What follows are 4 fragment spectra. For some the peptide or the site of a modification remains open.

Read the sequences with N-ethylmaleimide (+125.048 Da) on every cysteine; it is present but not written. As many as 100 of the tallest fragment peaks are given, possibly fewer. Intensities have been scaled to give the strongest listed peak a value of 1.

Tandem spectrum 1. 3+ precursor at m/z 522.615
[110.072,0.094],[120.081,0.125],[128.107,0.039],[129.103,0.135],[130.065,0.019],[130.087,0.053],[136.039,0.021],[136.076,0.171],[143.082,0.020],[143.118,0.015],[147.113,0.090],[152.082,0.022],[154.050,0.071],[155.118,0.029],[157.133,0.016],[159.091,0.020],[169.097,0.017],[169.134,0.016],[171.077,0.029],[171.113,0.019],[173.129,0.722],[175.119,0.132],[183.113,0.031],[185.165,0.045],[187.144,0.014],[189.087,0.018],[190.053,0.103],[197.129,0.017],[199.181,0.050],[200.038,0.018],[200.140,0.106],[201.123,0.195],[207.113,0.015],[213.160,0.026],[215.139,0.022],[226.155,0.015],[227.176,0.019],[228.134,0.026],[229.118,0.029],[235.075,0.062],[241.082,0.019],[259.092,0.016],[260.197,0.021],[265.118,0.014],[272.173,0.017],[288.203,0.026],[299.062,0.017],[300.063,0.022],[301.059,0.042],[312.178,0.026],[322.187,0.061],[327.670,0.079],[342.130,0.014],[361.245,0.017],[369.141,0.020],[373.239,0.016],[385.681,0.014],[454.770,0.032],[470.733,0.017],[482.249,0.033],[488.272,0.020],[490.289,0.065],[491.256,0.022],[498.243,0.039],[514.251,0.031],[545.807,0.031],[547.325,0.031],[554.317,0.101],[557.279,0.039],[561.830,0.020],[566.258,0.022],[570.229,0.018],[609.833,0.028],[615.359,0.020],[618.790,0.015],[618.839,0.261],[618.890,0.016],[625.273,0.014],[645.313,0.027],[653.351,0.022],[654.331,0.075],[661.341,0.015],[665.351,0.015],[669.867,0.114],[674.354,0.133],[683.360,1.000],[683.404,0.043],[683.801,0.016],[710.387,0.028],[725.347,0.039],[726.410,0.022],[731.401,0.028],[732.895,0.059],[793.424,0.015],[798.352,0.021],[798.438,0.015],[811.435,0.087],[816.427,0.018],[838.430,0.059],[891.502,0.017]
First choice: TVEEQAYLTSLRR - 0.99
Monoisotopic mass: 1564.8209 Da; Species: Drosophila melanogaster; Neutral mass: 1564.823 Da
Annotated peaks: imm. Y (136.076); internal TS-H2O (171.077); a2 (173.129); y1 (175.119); b2-H2O (183.113); internal LT-CO (187.144); internal TS (189.087); internal LT-H2O (197.129); b2 (201.123); internal LT (215.139); internal VE (229.118); internal EE-H2O (241.082); internal EE (259.092); y6++ (373.239); y7++ (454.770); y8++ (490.289); y9-NH3++ (545.807); y9++ (554.317); y10-H2O++ (609.833); y5-NH3 (615.359); y10++ (618.839); y11-H2O++ (674.354); y11++ (683.360); y12++ (732.895); y7-NH3 (891.502)

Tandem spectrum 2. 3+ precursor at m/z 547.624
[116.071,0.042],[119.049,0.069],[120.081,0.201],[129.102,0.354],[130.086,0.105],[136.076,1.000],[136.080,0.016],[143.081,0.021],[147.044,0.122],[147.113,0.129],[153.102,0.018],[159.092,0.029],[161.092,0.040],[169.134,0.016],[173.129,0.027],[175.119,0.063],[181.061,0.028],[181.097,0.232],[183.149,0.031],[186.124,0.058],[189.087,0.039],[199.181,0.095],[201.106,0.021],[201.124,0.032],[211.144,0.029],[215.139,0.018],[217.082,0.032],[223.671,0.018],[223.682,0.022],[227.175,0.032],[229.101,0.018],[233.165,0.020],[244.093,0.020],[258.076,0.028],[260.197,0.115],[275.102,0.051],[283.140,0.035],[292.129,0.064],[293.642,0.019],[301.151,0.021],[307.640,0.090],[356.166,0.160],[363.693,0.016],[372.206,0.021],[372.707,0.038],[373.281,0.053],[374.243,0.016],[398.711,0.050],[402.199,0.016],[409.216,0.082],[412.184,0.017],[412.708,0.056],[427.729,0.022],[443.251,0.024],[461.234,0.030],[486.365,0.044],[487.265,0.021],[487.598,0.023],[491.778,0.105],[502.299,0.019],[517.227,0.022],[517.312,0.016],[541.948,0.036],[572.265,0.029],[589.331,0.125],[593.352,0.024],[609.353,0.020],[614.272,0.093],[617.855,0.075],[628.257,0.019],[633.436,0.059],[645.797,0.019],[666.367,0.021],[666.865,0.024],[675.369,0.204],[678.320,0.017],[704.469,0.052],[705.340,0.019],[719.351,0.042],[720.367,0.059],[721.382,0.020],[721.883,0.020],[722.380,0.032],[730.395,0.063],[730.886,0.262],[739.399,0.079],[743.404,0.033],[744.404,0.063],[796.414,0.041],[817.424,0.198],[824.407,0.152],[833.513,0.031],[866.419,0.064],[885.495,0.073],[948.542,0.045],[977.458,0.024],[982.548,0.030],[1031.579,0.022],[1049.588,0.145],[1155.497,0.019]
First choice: YQDGKTDEAFLLLK - 0.99
Monoisotopic mass: 1639.8457 Da; Species: Drosophila melanogaster; Neutral mass: 1639.850 Da
Annotated peaks: imm. F (120.081); y1-H2O (129.102); y1-NH3 (130.086); imm. Y (136.076); y1 (147.113); internal GK (186.124); internal TD-CO (189.087); internal LL-CO (199.181); internal TD (217.082); internal LL (227.175); internal QD (244.093); y2 (260.197); b2-NH3 (275.102); b2 (292.129); internal DGK (301.151); y3 (373.281); internal FLL (374.243); internal DGKT (402.199); y4 (486.365); p-NH3+++ (541.948); y11++ (617.855); y5 (633.436); y12-H2O++ (666.367); y12-H2O++ isotope (666.865); y12++ (675.369); y6 (704.469); y13-H2O++ (730.395); y13-NH3++ (730.886); y13++ (739.399); y7 (833.513); y8 (948.542); y9-H2O (1031.579); y9 (1049.588); b10 (1155.497)

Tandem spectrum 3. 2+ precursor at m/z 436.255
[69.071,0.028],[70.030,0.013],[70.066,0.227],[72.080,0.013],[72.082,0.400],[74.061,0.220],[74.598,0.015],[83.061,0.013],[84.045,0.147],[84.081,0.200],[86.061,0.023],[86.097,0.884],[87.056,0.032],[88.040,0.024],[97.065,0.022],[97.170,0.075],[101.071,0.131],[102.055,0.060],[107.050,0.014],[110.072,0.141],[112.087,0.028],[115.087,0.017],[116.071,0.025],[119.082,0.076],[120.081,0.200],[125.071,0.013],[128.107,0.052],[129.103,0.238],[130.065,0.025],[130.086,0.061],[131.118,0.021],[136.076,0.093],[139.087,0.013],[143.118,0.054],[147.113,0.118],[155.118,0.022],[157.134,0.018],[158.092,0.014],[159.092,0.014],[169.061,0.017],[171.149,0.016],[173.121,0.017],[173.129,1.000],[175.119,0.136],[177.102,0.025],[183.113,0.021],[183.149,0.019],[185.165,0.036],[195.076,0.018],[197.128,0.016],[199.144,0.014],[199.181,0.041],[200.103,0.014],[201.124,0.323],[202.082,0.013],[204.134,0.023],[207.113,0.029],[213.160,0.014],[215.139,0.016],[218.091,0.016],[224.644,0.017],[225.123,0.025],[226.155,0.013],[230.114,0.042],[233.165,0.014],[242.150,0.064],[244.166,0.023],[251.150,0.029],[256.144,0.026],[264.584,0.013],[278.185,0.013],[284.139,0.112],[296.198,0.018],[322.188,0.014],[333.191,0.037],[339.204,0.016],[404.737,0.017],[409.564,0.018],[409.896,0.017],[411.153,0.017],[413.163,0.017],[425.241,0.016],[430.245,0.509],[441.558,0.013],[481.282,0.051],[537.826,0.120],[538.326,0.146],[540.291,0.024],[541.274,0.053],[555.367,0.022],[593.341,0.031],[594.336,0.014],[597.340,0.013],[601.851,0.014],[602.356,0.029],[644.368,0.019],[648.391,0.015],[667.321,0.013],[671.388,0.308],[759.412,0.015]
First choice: TVLQPWK - 0.80
Neutral mass: 870.495 Da
Annotated peaks: imm. P (70.066); imm. V (72.082); a1 (74.061); imm. Q-NH3 (84.045); imm. K-NH3 (84.081); imm. L/I (86.097); imm. Q (101.071); y1-H2O (129.103); y1-NH3 (130.086); y1 (147.113); imm. W (159.092); a2 (173.129); b2-H2O (183.113); internal VL-CO (185.165); b2 (201.124); internal VL (213.160); internal LQ (242.150); internal PW-CO (256.144); internal PW (284.139); b3-H2O (296.198); y2 (333.191); internal LQP (339.204); b4-NH3 (425.241); y3 (430.245); y4-H2O (540.291); y4-NH3 (541.274); y5 (671.388)

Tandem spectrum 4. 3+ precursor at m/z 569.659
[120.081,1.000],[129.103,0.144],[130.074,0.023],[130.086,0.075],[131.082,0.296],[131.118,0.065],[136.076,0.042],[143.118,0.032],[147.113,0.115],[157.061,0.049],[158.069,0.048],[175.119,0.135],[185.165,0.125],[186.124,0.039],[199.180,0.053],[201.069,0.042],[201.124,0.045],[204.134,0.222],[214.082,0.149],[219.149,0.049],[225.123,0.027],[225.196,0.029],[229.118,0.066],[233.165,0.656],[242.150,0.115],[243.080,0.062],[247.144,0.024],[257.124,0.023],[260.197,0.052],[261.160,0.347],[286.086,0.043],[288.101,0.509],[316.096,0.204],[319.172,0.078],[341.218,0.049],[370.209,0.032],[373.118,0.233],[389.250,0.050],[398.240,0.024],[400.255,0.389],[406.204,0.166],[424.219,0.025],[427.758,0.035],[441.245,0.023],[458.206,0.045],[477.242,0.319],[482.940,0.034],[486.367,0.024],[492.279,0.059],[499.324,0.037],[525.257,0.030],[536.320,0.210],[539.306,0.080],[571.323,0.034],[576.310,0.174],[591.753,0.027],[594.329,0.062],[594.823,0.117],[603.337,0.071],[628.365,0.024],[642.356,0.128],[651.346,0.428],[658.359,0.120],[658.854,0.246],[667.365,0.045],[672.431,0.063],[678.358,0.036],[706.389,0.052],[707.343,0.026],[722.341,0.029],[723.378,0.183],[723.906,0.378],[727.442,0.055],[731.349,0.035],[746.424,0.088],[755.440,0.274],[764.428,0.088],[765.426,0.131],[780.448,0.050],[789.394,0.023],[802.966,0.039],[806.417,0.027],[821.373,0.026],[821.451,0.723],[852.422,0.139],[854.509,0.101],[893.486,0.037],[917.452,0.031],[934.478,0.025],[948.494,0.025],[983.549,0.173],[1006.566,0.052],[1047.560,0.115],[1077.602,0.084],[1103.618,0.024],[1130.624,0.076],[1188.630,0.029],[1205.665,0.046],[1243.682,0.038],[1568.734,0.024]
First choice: FLLQQALQHEVPVGK - 0.99
Monoisotopic mass: 1705.9515 Da; Species: Drosophila melanogaster; Neutral mass: 1705.955 Da
Annotated peaks: imm. F (120.081); y1-H2O (129.103); y1-NH3 (130.086); y1 (147.113); y2-H2O (186.124); y2 (204.134); a2 (233.165); b2 (261.160); internal LQQ (370.209); y4 (400.255); internal LQQA (441.245); y13+++ (482.940); y5 (499.324); y10++ (539.306); y11-H2O++ (594.329); y11-NH3++ (594.823); y11++ (603.337); y6 (628.365); y12-H2O++ (658.359); y12-NH3++ (658.854); y12++ (667.365); y13++ (723.906); y7 (765.426); y14++ (780.448); y8 (893.486); y9 (1006.566); y10 (1077.602); y11-NH3 (1188.630); y11 (1205.665)
Probably co-isolated: ALRTEAIVEFVASGSR, charge 3, m/z 569.31; its peaks: y1 (175.119); y3 (319.172); y4 (406.204); y5 (477.242); b5 (571.323); y6 (576.310); b6 (642.356); y7 (723.378); b7 (755.440); y8 (852.422); b8 (854.509); b9 (983.549); b10 (1130.624)

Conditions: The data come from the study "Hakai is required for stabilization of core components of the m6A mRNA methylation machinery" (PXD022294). Sample origin: Drosophila melanogaster. The sample: strain: S2R+; material: cells; genotype: control knockdown (lacZ dsRNA). The proteins underwent trypsin digestion. MS instrument: Q Exactive Plus | fragmentation: HCD.